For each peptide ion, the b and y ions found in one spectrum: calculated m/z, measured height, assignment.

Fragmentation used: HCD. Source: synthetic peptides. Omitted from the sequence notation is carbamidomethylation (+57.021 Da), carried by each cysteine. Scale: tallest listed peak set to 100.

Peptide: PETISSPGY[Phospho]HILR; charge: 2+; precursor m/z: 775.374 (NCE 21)
175.119 51 y1
227.103 10 b2
328.150 24 b3
401.287 5 y3
441.234 26 b4
528.266 18 b5
538.346 7 y4
615.298 28 b6
662.326 62 y11(2+)
935.450 100 y7
1022.482 46 y8
1109.514 66 y9
1222.598 9 y10

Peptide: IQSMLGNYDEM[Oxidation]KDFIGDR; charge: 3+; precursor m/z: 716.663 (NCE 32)
175.119 50 y1
242.150 100 b2
290.146 5 y2
329.182 35 b3
347.167 62 y3
460.251 24 y4
499.242 7 y8(2+)
563.763 3 y9(2+)
607.320 59 y5
702.809 19 y11(2+)
722.347 43 y6
759.830 15 y12(2+)
788.341 85 y13(2+)
844.868 58 b14(2+)
850.442 24 y7
901.410 2 b15(2+)
910.403 18 y15(2+)
953.919 87 y16(2+)
997.477 11 y8
1017.948 6 y17(2+)
1126.520 13 y9
1241.547 17 y10
1404.610 8 y11
1518.653 3 y12
1575.674 10 y13

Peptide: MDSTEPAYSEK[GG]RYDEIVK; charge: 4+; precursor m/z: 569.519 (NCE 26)
147.113 6 y1
246.181 2 y2
247.075 16 b2
334.107 2 b3
435.154 3 b4
460.909 2 y10(3+)
461.753 3 y7(2+)
488.308 4 y4
515.263 15 y11(3+)
564.197 20 b5
571.293 56 y13(3+)
582.822 6 y8(2+)
614.307 1 y14(3+)
647.344 5 y9(2+)
661.250 4 b6
677.001 7 y16(3+)
690.859 48 y10(2+)
715.343 10 y17(3+)
732.287 8 b7
772.391 73 y11(2+)
807.910 21 y12(2+)
856.436 100 y13(2+)
920.957 13 y14(2+)
971.481 8 y15(2+)

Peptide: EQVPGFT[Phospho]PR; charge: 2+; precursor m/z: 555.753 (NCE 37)
175.119 12 y1
258.108 75 b2
272.172 100 y2
357.177 5 b3
377.668 21 y6(2+)
600.254 2 y4
754.328 40 y6
853.397 3 y7

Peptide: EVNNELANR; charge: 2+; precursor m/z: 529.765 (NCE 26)
175.119 11 y1
229.118 24 b2
289.162 38 y2
343.161 9 b3
358.688 3 y6(2+)
360.199 96 y3
415.709 18 y7(2+)
457.204 4 b4
465.244 5 y8(2+)
473.283 88 y4
586.247 9 b5
602.326 46 y5
699.331 10 b6
716.369 40 y6
830.411 100 y7

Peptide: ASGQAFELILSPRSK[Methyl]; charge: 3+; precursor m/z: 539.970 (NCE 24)
159.076 19 b2
294.677 1 y5(2+)
344.156 4 b4
351.219 2 y6(2+)
407.761 1 y7(2+)
415.194 2 b5
464.303 2 y8(2+)
501.314 5 y4
528.824 4 y9(2+)
588.346 9 y5
602.358 23 y10(2+)
637.877 48 y11(2+)
691.305 1 b7
701.430 11 y6
701.906 14 y12(2+)
730.417 100 y13(2+)
773.933 36 y14(2+)
804.389 2 b8
814.515 3 y7
917.473 2 b9
927.599 2 y8

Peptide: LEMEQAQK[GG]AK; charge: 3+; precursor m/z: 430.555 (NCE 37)
147.113 30 y1
218.150 43 y2
243.134 100 b2
374.174 18 b3
460.288 84 y3
503.217 17 b4
588.346 18 y4
631.276 3 b5
659.383 31 y5
702.313 2 b6
787.442 7 y6
916.485 7 y7

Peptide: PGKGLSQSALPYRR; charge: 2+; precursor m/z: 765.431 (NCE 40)
155.081 11 b2
175.119 100 y1
283.176 36 b3
340.198 30 b4
453.282 16 b5
539.294 6 y9(2+)
540.314 5 b6
591.336 16 y4
624.346 8 y11(2+)
668.373 6 b7
688.394 18 y12(2+)
716.905 19 y13(2+)
826.442 5 b9
862.489 8 y7
939.526 12 b10
990.548 6 y8
1077.580 10 y9
1247.686 7 y11
1355.743 7 b13

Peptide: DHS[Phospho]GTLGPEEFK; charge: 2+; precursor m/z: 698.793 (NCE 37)
147.113 32 y1
253.093 100 b2
294.181 44 y2
420.091 4 b3
423.224 11 y3
552.266 3 y4
578.161 6 b5
649.319 17 y5
691.245 5 b6
706.341 36 y6
748.266 11 b7
819.425 13 y7
920.472 4 y8
977.494 20 y9
1103.404 3 b10
1144.492 3 y10

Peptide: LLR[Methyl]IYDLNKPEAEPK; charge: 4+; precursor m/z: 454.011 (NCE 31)
147.113 9 y1
199.150 2 b3(2+)
227.175 4 b2
244.166 80 y2
335.674 13 y6(2+)
394.737 4 b6(2+)
397.292 18 b3
399.721 4 y7(2+)
444.245 11 y4
456.743 10 y8(2+)
510.376 15 b4
513.285 12 y9(2+)
529.623 12 y13(3+)
567.317 35 y14(3+)
570.798 20 y10(2+)
573.288 7 y5
652.330 8 y11(2+)
670.341 100 y6
673.440 2 b5
788.466 33 b6
798.436 8 y7
901.551 2 b7
912.479 7 y8
1015.594 2 b8

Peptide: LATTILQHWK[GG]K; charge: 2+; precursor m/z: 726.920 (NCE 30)
147.113 23 y1
185.128 33 b2
286.176 16 b3
387.224 19 b4
389.251 32 y2
477.269 7 y6(2+)
500.308 12 b5
533.811 14 y7(2+)
575.330 47 y3
584.335 26 y8(2+)
613.392 4 b6
634.859 83 y9(2+)
653.867 4 b10(2+)
670.378 42 y10(2+)
712.389 52 y4
840.448 38 y5
878.509 9 b8
953.532 100 y6
1064.589 9 b9
1066.616 41 y7
1167.663 26 y8
1268.711 22 y9
1306.727 9 b10
1339.748 4 y10

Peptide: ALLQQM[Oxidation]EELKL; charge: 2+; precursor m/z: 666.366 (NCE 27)
132.102 4 y1
185.128 90 b2
260.197 70 y2
298.213 33 b3
373.281 25 y3
426.271 11 b4
453.734 2 y7(2+)
502.324 12 y4
517.763 34 y8(2+)
554.330 10 b5
574.305 100 y9(2+)
600.818 5 b10(2+)
630.847 12 y10(2+)
631.366 20 y5
701.365 5 b6
778.401 28 y6
830.408 6 b7
906.460 62 y7
959.450 21 b8
1034.519 68 y8
1072.534 23 b9
1147.603 51 y9

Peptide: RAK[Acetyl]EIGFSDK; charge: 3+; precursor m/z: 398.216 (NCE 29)
147.113 15 y1
199.629 11 b3(2+)
228.146 7 b2
262.140 13 y2
264.150 8 b4(2+)
349.172 28 y3
398.251 100 b3
496.240 10 y4
527.294 78 b4
553.262 57 y5
640.378 2 b5
666.346 7 y6
697.399 5 b6